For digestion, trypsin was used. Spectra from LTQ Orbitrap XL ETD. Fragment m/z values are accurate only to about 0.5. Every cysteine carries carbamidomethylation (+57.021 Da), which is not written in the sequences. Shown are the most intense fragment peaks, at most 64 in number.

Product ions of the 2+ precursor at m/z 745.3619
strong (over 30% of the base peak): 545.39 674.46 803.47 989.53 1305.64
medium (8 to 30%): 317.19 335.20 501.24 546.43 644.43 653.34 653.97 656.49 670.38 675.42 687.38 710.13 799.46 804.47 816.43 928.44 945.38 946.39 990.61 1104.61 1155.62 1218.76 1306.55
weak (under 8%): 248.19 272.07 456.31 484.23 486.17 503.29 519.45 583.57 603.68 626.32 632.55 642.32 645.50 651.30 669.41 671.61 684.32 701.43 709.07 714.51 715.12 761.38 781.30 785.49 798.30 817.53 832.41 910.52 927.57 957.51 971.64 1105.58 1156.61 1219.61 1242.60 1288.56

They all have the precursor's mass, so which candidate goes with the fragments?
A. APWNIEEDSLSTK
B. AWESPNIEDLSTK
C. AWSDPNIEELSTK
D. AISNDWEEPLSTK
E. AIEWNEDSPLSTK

Candidate D. Matches among the b and y ions: 5 for A, 7 for B, 6 for C, 18 for D and 11 for E.

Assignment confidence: 0.99
Fragment annotation: y2 (248.19) | y3 (335.20) | y5 (545.39) | y6 (674.46) | y7 (803.47) | y8 (989.53) | y9 (1104.61) | y10 (1218.76) | y11 (1305.64) | y11²⁺ (653.34) | y12²⁺ (710.13) | b3 (272.07) | b5 (501.24) | b6 (687.38) | b7 (816.43) | b8 (945.38) | b10 (1155.62) | b11 (1242.60) | y3-H2O (317.19) | y6-H2O (656.49) | y7-H2O (785.49) | y8-H2O (971.64) | y11-NH3 (1288.56) | y11-H2O²⁺ (644.43) | b5-NH3 (484.23) | b6-H2O (669.41) | b6-NH3 (670.38) | b7-H2O (798.30) | b7-NH3 (799.46) | b8-H2O (927.57) | b8-NH3 (928.44) | y5+i (546.43) | y6+i (675.42) | y7+i (804.47) | b7+i (817.53) | b8+i (946.39) | y8+i (990.61) | y9+i (1105.58) | b10+i (1156.61) | y10+i (1219.61) | y11+i (1306.55)